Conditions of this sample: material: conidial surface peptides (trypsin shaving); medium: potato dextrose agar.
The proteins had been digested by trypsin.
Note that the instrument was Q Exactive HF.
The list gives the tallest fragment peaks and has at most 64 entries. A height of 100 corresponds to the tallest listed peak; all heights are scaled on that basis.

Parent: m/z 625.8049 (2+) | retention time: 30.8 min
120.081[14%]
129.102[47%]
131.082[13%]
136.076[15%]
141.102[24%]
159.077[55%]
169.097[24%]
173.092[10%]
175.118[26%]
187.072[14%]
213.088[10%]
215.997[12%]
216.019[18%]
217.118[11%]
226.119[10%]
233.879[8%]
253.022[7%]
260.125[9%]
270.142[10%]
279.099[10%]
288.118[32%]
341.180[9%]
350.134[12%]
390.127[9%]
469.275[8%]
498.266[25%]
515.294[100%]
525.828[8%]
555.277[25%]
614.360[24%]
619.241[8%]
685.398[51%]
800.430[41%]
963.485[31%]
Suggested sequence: TGEYDAVPATAR (confident)
Formula: C53H83N15O20
Monoisotopic mass: 1249.5939 Da
Precursor mass error: +1.1 ppm
Bonds covered: 7 of 11
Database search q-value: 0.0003
Neutral mass: 1249.595 Da
Cleavage: one end was not made by the enzyme
Ions assigned:
ion	m/z
y1	175.118
y5	515.294
y6	614.360
y7	685.398
y8	800.430
y9	963.485
b2	159.077
b3	288.118
y5-NH3	498.266
b6-H2O	619.241
a2	131.082
a3	260.125
internal PA-CO	141.102
internal PA	169.097
internal AT	173.092
internal GE	187.072
internal PAT	270.142
internal YD	279.099
internal PATA	341.180
internal GEY	350.134
imm(Y)	136.076